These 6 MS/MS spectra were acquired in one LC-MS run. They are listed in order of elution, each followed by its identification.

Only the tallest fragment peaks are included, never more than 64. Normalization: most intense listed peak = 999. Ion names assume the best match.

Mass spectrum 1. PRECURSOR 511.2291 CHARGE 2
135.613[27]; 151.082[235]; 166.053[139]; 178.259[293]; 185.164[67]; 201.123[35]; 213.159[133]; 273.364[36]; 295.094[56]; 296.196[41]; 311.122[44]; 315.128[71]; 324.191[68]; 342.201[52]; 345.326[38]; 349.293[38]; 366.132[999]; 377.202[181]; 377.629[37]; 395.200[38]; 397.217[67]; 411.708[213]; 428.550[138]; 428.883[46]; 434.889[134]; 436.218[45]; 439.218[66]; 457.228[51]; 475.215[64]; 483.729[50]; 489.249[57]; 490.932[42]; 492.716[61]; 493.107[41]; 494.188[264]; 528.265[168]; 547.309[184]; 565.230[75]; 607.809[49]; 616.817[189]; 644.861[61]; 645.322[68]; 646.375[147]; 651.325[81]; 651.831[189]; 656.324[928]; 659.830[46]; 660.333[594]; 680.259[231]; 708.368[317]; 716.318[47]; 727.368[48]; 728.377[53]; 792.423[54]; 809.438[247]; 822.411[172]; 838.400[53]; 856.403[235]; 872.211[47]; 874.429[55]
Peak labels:
m/z 366.13: y3
m/z 656.32: b6
m/z 494.19: y4
m/z 856.40: b8
m/z 680.26: y6
m/z 528.27: b5
m/z 166.05: y1
m/z 213.16: int(VI)
m/z 565.23: y5
m/z 315.13: int(DAQ)
m/z 324.19: b3-H2O
m/z 185.16: int(VI-CO)
m/z 439.22: b4-H2O
m/z 295.09: y2
m/z 838.40: b8-H2O
m/z 342.20: b3
m/z 457.23: b4
m/z 727.37: b7
m/z 201.12: a2
Matches: {"EVIDAQAEM(ox)": "near certain, 99%"}

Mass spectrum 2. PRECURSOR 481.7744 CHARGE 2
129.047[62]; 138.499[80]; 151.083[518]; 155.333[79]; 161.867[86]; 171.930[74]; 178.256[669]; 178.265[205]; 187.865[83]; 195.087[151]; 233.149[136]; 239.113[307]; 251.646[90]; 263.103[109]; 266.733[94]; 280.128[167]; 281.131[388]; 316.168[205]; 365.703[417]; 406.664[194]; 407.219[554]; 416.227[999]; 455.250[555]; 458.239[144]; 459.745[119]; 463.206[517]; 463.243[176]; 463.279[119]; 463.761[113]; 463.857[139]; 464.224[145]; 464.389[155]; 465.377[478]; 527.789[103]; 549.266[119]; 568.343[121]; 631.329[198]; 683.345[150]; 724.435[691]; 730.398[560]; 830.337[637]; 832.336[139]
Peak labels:
m/z 416.23: b8^2
m/z 724.44: y7
m/z 730.40: b7
m/z 407.22: b8-H2O^2
m/z 365.70: b7^2
m/z 239.11: b2
m/z 316.17: b6^2
m/z 631.33: b6
m/z 233.15: y2
m/z 568.34: y5
Matches: {"THGVVHVTI": "near certain, 99%"}

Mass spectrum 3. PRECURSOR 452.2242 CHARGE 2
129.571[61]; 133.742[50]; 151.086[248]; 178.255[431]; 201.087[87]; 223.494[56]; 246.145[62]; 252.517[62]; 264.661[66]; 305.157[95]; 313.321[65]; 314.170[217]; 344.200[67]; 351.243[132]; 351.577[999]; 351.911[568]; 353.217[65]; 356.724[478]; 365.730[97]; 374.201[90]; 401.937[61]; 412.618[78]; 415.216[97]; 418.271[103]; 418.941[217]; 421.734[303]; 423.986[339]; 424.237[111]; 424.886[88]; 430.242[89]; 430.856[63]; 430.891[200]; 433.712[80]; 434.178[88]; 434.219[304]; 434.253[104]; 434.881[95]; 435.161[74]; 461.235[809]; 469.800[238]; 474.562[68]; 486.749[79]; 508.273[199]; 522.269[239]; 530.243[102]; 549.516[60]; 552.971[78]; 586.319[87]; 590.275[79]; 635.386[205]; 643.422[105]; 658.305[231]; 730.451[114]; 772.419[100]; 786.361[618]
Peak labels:
m/z 461.24: y5
m/z 786.36: b8
m/z 658.31: b7
m/z 314.17: b3
m/z 530.24: b5
m/z 374.20: y4
m/z 201.09: b2
m/z 590.28: y6
m/z 246.15: y2
Matches: {"AEIESGAQV": "near certain, 98%"}

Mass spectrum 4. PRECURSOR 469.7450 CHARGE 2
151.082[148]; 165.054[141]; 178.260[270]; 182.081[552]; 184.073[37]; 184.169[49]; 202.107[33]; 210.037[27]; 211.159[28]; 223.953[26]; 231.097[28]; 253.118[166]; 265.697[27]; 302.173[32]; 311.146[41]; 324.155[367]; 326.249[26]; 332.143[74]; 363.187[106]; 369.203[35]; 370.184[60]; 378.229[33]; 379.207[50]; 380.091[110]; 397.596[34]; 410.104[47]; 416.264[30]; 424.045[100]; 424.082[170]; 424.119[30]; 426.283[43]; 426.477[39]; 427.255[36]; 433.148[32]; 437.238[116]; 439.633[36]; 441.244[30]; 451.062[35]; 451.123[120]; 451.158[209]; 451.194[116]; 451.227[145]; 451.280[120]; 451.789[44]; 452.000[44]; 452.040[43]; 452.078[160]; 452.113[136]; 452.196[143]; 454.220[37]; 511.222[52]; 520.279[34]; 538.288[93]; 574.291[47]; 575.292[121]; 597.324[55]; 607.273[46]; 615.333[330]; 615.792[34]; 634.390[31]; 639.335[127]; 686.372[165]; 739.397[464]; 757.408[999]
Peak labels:
m/z 757.41: b8
m/z 182.08: y1
m/z 739.40: b8-H2O
m/z 324.16: y3
m/z 615.33: b6
m/z 253.12: y2
m/z 686.37: b7
m/z 639.34: y6
m/z 437.24: y4
m/z 538.29: y5
m/z 597.32: b6-H2O
m/z 520.28: y5-H2O
m/z 302.17: int(VTT)
Matches: {"EAVTTIAAY": "near certain, 99%"}

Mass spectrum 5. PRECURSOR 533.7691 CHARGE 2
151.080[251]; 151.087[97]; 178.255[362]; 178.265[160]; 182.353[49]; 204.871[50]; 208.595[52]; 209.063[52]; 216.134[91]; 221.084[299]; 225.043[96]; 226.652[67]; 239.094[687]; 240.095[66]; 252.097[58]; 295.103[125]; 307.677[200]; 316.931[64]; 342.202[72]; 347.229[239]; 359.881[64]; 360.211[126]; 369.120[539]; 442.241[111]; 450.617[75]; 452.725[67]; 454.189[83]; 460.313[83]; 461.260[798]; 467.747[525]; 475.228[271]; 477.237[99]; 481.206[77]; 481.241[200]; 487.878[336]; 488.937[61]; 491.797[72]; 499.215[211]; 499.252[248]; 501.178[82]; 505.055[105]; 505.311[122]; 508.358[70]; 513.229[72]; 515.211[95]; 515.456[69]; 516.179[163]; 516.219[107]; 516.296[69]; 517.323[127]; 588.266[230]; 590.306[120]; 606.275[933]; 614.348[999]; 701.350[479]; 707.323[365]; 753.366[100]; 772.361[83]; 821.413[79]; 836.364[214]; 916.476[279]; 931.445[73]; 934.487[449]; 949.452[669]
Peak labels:
m/z 606.28: b5
m/z 461.26: y4
m/z 949.45: b8
m/z 707.32: b6
m/z 588.27: b5-H2O
m/z 836.36: b7
m/z 360.21: y3
m/z 590.31: y5
m/z 753.37: y6
m/z 477.24: b4
m/z 931.45: b8-H2O
m/z 342.20: y3-H2O
Matches: {"AEIYETELV": "near certain, 99%"}

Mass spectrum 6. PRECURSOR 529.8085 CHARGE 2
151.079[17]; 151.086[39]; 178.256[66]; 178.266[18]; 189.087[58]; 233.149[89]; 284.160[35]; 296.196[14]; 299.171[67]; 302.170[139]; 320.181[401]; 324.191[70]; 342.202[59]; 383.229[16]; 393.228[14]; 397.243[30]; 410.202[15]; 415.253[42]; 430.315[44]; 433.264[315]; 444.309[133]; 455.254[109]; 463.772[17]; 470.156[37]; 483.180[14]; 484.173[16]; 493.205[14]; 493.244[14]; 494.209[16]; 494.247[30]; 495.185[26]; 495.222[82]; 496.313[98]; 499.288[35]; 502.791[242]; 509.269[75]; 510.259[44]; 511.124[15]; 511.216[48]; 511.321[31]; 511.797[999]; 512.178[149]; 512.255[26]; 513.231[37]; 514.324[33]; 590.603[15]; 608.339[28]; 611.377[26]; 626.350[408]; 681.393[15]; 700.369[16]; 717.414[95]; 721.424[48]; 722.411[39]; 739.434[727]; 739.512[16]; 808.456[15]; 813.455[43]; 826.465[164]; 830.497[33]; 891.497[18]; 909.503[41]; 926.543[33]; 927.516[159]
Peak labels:
m/z 739.43: b7
m/z 626.35: b6
m/z 320.18: y3
m/z 433.26: y4
m/z 826.47: b8
m/z 927.52: b9
m/z 302.17: y3-H2O
m/z 717.41: y7
m/z 233.15: y2
m/z 509.27: b5-H2O
m/z 324.19: b3-H2O
m/z 299.17: int(IGQ)
m/z 342.20: b3
m/z 189.09: int(ST)
m/z 721.42: b7-H2O
m/z 510.26: b5-NH3
m/z 415.25: y4-H2O
m/z 909.50: b9-H2O
m/z 722.41: b7-NH3
m/z 514.32: y5-H2O
m/z 830.50: y8
m/z 608.34: b6-H2O
m/z 808.46: b8-H2O
Matches: {"EVIGQVLSTL": "near certain, 99%"}

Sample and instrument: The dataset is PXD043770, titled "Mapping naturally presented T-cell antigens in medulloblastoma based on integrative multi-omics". organism=Homo sapiens. The sample: material: brain tumor tissue; clinical group: medulloblastoma; extract: HLA class I immunoprecipitation (W6/32). These peptides were analyzed without prior protease digestion. MS instrument: Orbitrap Fusion Lumos | fragmentation: CID.